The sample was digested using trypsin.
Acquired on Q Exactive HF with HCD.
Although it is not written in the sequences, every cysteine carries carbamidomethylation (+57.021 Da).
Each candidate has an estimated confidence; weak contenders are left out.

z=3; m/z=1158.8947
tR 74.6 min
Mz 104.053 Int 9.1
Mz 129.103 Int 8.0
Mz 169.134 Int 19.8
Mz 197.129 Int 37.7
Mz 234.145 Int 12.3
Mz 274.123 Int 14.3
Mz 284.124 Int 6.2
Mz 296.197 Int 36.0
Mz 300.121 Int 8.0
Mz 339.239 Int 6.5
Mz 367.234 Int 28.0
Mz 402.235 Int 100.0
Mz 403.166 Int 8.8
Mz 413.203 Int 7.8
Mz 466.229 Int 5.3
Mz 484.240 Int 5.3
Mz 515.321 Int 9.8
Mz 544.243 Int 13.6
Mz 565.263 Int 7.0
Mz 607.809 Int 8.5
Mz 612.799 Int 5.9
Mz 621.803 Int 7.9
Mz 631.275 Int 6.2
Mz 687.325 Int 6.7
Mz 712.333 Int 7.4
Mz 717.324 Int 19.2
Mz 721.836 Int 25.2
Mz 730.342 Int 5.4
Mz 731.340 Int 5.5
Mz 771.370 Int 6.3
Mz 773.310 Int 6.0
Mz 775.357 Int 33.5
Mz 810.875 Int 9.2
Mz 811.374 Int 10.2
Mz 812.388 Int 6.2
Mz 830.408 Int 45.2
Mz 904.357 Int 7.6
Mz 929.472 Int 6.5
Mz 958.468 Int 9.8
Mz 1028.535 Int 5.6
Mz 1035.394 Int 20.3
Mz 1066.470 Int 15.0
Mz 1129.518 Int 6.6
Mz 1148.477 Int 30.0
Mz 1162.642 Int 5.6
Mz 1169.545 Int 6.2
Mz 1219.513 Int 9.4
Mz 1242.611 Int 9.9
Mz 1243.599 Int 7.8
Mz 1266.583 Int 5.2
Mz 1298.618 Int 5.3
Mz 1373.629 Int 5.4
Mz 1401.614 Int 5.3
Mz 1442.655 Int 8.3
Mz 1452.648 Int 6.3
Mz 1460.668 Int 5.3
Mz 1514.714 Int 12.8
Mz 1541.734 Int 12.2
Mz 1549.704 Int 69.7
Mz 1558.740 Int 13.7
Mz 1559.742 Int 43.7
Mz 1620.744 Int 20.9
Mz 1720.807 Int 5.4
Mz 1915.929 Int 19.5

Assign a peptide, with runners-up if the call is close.
ICEEGKIPDSLMSVPVVAPGETVCEMMIPASK (0.99)

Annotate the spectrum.
104.053 Imm-M
129.103 y1-H2O
169.134 int. VP-CO
197.129 int. VP
234.145 y2
274.123 b2
284.124 int. PGE
296.197 int. VPV
300.121 int. PDS
339.239 int. KIP
367.234 int. PVVA
402.235 y4
403.166 b3
413.203 int. IPDS
484.240 int. PGETV
515.321 y5
544.243 int. PDSLM
565.263 b10++
612.799 b11-H2O++
621.803 b11++
631.275 int. PDSLMS
687.325 b12++
717.324 b6
721.836 b13-H2O++
771.370 b14-H2O++
775.357 y14++
810.875 y15++
811.374 y15++ isotope
812.388 b7-H2O
830.408 b7
958.468 y18++
1066.470 y9
1129.518 b10
1242.611 b11
1266.583 y11
1373.629 b12
1442.655 b13-H2O
1452.648 y13
1460.668 b13
1541.734 b14-H2O
1549.704 y14
1559.742 b14
1620.744 y15
1915.929 y18